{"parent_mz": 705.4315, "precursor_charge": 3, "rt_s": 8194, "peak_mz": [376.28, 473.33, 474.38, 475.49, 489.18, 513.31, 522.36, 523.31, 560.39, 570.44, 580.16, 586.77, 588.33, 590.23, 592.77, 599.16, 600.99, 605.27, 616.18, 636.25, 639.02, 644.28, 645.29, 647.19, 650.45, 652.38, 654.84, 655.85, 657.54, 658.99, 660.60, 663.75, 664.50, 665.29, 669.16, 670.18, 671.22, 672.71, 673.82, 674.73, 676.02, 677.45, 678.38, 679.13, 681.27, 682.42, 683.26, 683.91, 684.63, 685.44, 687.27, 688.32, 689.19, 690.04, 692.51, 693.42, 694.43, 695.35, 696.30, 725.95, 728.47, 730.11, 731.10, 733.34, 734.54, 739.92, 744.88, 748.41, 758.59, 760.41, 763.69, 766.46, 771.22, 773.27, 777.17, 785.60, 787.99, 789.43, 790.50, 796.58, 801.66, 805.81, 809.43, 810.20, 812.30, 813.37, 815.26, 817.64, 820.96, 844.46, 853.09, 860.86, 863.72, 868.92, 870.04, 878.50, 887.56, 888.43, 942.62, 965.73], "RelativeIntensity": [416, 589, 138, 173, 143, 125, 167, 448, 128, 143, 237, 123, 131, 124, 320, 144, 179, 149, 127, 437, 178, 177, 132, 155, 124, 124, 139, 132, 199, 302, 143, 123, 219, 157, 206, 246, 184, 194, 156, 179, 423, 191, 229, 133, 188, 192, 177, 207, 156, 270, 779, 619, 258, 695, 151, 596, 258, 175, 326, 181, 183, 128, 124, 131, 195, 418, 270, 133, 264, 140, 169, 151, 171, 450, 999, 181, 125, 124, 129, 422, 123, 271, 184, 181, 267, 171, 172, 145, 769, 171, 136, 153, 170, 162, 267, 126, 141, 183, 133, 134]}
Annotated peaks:
y1 +K[TMT6plex]: 376.28
y2 +F: 523.31
y4 +HL: 773.27
y5 +A: 844.46
b3 +[TMT6plex]-STA: 489.18
b4 +V: 588.33
b7 +K[Acetyl]AL: 942.62
b8++ +T: 522.36
b13++: 739.92
b14++ +L: 796.58
b15++ +F: 870.04
y3 or b11++: 636.25
Assignment: [TMT6plex]-STAVK[Acetyl]ALTGGIAHLFK[TMT6plex], probability 0.99
Mods: a TMT 6/10/11-plex tag on the N-terminus, acetylation on K5 and a TMT 6/10/11-plex tag on K16 | Precursor error: +2.9 ppm | Share of listed intensity explained: 16% | Cleavages seen: 9 of 15 | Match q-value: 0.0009 | Protein's organism: Homo sapiens | Neutral mass: 2113.273 Da | Order not fixed by the main ion series: S1-A3, K5-L7, G9-I11

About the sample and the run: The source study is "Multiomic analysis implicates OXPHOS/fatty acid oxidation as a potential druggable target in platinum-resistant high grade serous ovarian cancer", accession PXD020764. The sample derives from Homo sapiens. The sample: material: cells; health: high grade serous ovarian cancer; extract: acetyl-lysine peptide enrichment (acetylome); multiplexed conditions: cell line pairs (platinum-sensitive and resistant), carboplatin 8 h, 24 h or vehicle, plus bridge channel. Digestion enzyme: trypsin. Instrument and fragmentation method: Orbitrap Fusion, CID. Fragment tolerance: 0.5 m/z.